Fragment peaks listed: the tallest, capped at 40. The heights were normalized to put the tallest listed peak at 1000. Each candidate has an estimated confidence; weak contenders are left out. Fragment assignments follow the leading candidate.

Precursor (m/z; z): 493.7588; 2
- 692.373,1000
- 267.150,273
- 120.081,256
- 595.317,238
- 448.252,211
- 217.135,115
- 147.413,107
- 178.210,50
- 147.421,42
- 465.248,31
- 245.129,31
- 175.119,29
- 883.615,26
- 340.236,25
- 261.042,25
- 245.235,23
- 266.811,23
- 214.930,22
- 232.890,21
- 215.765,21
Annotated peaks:
y1+: 175.12
y4+: 448.25
y5+: 595.32
y6+: 692.37
y2-NH3+: 245.13
a2+: 267.15
F immonium: 120.08
Ranked matches:
* FFPFSVSR (confidence 0.98)
Mods: none; Calculated mass: 985.5022 Da; Error: +0.9 ppm; Intensity explained: 79%; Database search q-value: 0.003; Neutral mass: 985.503 Da; Order not fixed by the main ion series: S5-S7

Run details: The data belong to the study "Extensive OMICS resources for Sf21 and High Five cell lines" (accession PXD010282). The study's record names Spodoptera frugiperda and Trichoplusia ni. Recorded for this sample: strain: High Five; material: cells; extract: tryptic peptides, high pH reversed-phase prefractionated; method: MaxQuant Andromeda peak list, HCD FTMS. The sample was digested using trypsin. The software merged each recognised isotope cluster into one peak at charge 1.